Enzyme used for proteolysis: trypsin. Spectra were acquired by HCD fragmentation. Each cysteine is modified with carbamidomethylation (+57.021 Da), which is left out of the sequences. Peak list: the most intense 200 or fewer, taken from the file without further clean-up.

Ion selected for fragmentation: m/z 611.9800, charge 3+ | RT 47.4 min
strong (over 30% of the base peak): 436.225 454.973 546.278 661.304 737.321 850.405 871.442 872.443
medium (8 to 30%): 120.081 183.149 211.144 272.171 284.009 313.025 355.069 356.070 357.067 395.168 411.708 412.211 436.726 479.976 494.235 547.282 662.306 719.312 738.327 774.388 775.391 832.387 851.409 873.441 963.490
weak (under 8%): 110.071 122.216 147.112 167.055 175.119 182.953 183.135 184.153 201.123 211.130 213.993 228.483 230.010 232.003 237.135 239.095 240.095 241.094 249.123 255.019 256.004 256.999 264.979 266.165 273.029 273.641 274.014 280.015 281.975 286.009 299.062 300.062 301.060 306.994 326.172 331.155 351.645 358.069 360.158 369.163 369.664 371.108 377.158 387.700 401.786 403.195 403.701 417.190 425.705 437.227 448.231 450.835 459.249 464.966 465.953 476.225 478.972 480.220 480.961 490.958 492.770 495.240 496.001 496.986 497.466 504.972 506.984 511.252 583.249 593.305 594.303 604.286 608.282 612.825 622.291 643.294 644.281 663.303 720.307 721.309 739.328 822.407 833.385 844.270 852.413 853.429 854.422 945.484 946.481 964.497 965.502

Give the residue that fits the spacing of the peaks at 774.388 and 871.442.
Gap 97.054: proline (P), residue mass 97.053.

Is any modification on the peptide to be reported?
Yes, modified as follows: deamidation on N11.

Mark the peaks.
110.071 is imm. H | 120.081 is imm. F | 175.119 is y(1) | 183.149 is internal-IP-CO | 184.153 is internal-IP-CO+i | 211.144 is internal-IP | 237.135 is internal-HV | 273.641 is y(4)^2 | 326.172 is internal-PIN[Deamidated] | 331.155 is y(5)^2 | 360.158 is b(6)-H2O^2 | 369.163 is b(6)^2 | 369.664 is b(6)^2+i | 377.158 is b(3)-H2O | 387.700 is y(6)^2 | 395.168 is b(3) | 417.190 is b(7)-NH3^2 | 425.705 is b(7)^2 | 436.225 is y(7)^2 | 436.726 is y(7)^2+i | 437.227 is y(7)^2+2i | 459.249 is y(3) | 476.225 is b(4)-H2O | 480.220 is internal-HVQD | 492.770 is y(8)^2 | 494.235 is b(4) | 495.240 is b(4)+i | 546.278 is y(4) | 547.282 is y(4)+i | 594.303 is a(5) | 604.286 is b(5)-H2O | 622.291 is b(5) | 643.294 is y(5)-H2O | 644.281 is y(5)-NH3 | 661.304 is y(5) | 662.306 is y(5)+i | 663.303 is y(5)+2i | 719.312 is b(6)-H2O | 737.321 is b(6) | 738.327 is b(6)+i | 739.328 is b(6)+2i | 774.388 is y(6) | 775.391 is y(6)+i | 822.407 is a(7) | 832.387 is b(7)-H2O | 833.385 is b(7)-H2O+i | 850.405 is b(7) | 851.409 is b(7)+i | 852.413 is b(7)+2i | 853.429 is y(7)-H2O | 854.422 is y(7)-NH3 | 871.442 is y(7) | 872.443 is y(7)+i | 873.441 is y(7)+2i | 945.484 is b(8)-H2O | 946.481 is b(8)-H2O+i | 963.490 is b(8) | 964.497 is b(8)+i | 965.502 is b(8)+2i

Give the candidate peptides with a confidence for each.
EQHVQDIIPIN[Deamidated]SHFR
Confidence in the match: very high

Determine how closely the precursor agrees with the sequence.
The m/z calculates to 611.9796, so the error is +0.7 ppm.